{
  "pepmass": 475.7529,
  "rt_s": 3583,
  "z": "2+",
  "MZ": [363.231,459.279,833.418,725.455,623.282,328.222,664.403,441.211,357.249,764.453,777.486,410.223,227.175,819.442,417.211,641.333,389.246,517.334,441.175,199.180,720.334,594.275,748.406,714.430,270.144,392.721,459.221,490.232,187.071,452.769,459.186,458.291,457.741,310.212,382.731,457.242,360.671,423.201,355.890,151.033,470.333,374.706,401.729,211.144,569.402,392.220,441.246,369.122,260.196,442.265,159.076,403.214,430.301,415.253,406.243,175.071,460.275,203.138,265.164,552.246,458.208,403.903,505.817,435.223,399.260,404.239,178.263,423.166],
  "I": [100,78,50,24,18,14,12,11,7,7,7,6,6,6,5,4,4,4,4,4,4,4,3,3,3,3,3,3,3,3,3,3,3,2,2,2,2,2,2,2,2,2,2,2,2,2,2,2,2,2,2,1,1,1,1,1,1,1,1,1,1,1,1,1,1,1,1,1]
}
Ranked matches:
1) YPYQAPLV - 95%
Modified residues: none | Elemental formula: C47H67N9O12 | Monoisotopic mass: 949.4909 Da | Precursor error: +0.3 ppm | Bonds covered: 4 of 7 | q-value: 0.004 | Organism: Homo sapiens
Peaks accounted for:
y3	328.222
y4	399.260
b4	552.246
b5	623.282
b6	720.334
b7	833.418
Likely also present: VPLPPPM(+15.99)AI/2 at m/z 475.77, with y2 203.138, b3 310.212, y6 641.333, b7 748.406, b8 819.442

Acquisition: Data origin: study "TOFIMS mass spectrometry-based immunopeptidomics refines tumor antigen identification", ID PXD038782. Species of origin: Homo sapiens. Experimental condition: extract: HLA ligand immunoaffinity purification; method: Orbitrap Fusion Lumos DDA. Protease treatment was omitted before the peptides were measured. Fragmentation: CID.